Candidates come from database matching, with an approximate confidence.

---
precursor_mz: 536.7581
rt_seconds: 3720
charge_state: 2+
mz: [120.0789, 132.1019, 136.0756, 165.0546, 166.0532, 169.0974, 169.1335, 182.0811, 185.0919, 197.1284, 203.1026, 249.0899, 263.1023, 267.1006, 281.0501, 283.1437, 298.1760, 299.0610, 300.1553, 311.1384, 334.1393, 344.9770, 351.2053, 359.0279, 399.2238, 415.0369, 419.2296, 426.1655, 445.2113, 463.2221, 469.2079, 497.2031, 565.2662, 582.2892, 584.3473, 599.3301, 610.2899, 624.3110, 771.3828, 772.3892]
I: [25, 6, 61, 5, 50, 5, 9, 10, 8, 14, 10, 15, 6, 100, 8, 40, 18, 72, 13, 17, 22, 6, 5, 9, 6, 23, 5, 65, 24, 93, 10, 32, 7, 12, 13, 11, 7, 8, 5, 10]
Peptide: YFDAIPVTM(+15.99) (confidence 0.99)
Molecular formula: C50H73N9O15S
Calculated mass: 1071.4947 Da
Precursor error: +6.5 ppm
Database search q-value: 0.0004
Source protein: Lysophosphatidylcholine acyltransferase 1 (LPCAT1, Q8NF37)
Position in protein: 138-146
Protein's organism: Homo sapiens
Order taken from the database: Y1-F2, P6-V7
Peak identities:
F immonium 120.0789
Y immonium 136.0756
y1 166.0532
PV-28 internal 169.1335
PV internal 197.1284
y2-64 203.1026
y2-18 249.0899
FD internal 263.1023
y2 267.1006
a2 283.1437
PVT internal 298.1760
DAI internal 300.1553
b2 311.1384
FDA internal 334.1393
y4-64 399.2238
b3 426.1655
y4-18 445.2113
y4 463.2221
a4 469.2079
b4 497.2031
a5 582.2892
b5 610.2899

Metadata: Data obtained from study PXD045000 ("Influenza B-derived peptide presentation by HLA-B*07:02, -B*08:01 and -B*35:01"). Biological source: Homo sapiens. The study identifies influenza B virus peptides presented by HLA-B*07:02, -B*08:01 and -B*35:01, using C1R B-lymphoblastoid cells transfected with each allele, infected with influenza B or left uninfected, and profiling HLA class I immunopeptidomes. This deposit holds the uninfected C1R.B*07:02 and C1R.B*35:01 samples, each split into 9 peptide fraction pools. Sample details: strain: C1R.B*35:01; material: B-lymphoblastoid cells; genotype: transfected with HLA-B*35:01; treatment: uninfected; extract: HLA class I peptides immunopurified with W6/32 antibody; fraction: pool 9. Data were acquired on peptides that had not been treated with a protease. Measurements were performed with Q Exactive as the instrument.